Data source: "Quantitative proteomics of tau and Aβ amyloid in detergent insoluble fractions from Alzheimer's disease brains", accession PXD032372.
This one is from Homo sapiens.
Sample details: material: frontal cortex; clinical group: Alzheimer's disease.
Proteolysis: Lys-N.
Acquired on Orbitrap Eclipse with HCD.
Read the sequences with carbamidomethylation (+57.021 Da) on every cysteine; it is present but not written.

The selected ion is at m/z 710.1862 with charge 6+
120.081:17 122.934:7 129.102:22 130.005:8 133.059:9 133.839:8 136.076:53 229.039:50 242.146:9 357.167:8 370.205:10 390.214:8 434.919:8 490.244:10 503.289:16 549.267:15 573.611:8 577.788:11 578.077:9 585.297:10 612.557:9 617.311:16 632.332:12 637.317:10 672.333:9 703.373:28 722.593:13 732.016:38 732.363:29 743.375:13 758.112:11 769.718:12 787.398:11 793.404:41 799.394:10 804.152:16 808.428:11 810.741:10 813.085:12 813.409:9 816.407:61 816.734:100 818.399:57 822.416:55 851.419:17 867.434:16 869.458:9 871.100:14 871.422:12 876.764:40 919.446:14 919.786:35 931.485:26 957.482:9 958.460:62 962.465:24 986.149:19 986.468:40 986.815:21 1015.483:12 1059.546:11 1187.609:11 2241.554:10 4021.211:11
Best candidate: KDSLERQRSELEDRHQADIASYQEAIQQLDAELRNT
Reliability: 90%
Also possible: none
PTMs: none | Calculated mass: 4255.0854 Da | Mass error: -2.8 ppm | Bonds covered: 16 of 35 | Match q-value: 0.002 | Source protein: Neurofilament heavy polypeptide (NEFH, P12036) | Protein's organism: Homo sapiens | Neutral mass: 4255.074 Da | Residues the ladder does not order: K1-D18, R34-T36
Ion assignments:
136.076 → immonium Y
390.214 → y3
503.289 → y4
585.297 → y10-H2O(2+)
632.332 → y5
703.373 → y6
732.016 → b18(3+)
769.718 → b19(3+)
793.404 → b20(3+)
818.399 → y7
822.416 → b21(3+)
876.764 → b22(3+)
919.446 → b23(3+)
919.786 → b23(3+)+i
931.485 → y8
962.465 → b24(3+)
986.149 → b25(3+)
1059.546 → y9
1187.609 → y10